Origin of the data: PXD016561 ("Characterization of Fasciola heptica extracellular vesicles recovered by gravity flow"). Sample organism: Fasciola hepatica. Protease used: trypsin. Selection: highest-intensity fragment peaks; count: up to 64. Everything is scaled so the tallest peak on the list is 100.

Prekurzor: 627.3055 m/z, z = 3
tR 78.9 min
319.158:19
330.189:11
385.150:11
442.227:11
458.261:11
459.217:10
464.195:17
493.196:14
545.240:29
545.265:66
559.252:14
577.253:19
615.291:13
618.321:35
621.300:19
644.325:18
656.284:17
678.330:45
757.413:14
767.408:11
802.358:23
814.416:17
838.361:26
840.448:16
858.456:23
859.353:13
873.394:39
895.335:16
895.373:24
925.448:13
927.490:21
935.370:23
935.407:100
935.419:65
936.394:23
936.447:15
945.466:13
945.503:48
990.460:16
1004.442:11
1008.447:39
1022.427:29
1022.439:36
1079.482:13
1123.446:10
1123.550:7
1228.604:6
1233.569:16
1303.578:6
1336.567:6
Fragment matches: 464.195 is y3, 678.330 is y5, 838.361 is y6, 935.407 is y7, 1022.439 is y8, 458.261 is b4, 757.413 is b6, 858.456 is b7, 945.503 is b8, 1004.442 is y8-H2O, 840.448 is b7-H2O, 927.490 is b8-H2O, 621.300 is precursor-H2O+++
ID: IKDTWLTSPC(cam)TLC(cam)ER
Assignment confidence: 0.99
Modified residues: carbamidomethylation on C10 and carbamidomethylation on C13
Molecular formula: C80H130N22O26S2
Theoretical neutral mass: 1878.8968 Da
Share of listed intensity explained: 35%
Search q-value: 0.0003
Measured neutral mass: 1878.895 Da
Residues whose order the peaks leave open: I1-T4, W5-L6, T11-L12, C13-R15